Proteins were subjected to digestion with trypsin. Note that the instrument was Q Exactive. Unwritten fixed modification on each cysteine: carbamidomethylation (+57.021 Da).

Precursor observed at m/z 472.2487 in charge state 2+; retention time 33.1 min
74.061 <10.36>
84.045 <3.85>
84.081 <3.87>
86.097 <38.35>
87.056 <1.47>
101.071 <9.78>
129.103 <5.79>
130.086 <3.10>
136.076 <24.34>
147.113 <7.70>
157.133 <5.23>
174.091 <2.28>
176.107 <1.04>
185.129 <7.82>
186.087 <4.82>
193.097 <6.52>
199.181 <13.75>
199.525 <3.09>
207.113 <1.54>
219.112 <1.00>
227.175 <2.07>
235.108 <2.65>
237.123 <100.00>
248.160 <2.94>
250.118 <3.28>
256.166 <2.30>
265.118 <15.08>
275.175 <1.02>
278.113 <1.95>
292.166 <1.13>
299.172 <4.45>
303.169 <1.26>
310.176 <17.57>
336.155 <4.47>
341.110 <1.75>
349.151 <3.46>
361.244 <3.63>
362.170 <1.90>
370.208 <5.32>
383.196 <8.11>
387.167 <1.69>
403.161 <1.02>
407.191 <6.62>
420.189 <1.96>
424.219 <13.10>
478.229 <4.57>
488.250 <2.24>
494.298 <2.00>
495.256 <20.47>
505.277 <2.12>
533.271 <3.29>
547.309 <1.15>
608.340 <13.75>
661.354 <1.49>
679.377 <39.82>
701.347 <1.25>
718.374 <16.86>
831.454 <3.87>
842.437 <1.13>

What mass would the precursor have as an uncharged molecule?
The value is 942.483 Da, the product of (m/z − 1.00728) and 2.

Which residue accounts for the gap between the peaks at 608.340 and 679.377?
The difference is 71.037, which corresponds to alanine (A), residue mass 71.037.

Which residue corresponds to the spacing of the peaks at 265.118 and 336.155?
The residue matching the gap of 71.037 is alanine (A), residue mass 71.037.

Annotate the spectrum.
147.113 y1 +K, 310.176 y2 +Y, 424.219 y3 +N, 495.256 y4 +A, 608.340 y5 +I, 679.377 y6 +A, 842.437 y7 +Y, 265.118 b2 +TY, 336.155 b3 +A, 129.103 y1-H2O, 130.086 y1-NH3, 292.166 y2-H2O, 407.191 y3-NH3, 478.229 y4-NH3, 74.061 a1, 237.123 a2, 157.133 internal AI-CO, 185.129 internal AI, 186.087 internal AN, 207.113 internal YA-CO, 235.108 internal YA, 250.118 internal NY-CO, 256.166 internal AIA, 278.113 internal NY, 299.172 internal IAN, 349.151 internal ANY, 370.208 internal AIAN, 84.081 imm. K-NH3, 86.097 imm. L/I, 87.056 imm. N, 136.076 imm. Y

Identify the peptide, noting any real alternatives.
TYAIANYK
Estimated probability: 0.99

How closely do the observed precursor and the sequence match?
The theoretical m/z is 472.2478, which gives an error of +1.9 ppm.

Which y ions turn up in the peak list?
y1, y2, y3, y4, y5, y6 and y7.

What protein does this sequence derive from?
Pyridine nucleotide-disulfide oxidoreductase (FUT82_17000, A0A0B7GSM5, Treponema phagedenis), residues 534 to 541.

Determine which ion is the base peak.
The peak at m/z 237.123 comes from a2, that is, the first 2 residues (TY), charge 1+, minus CO.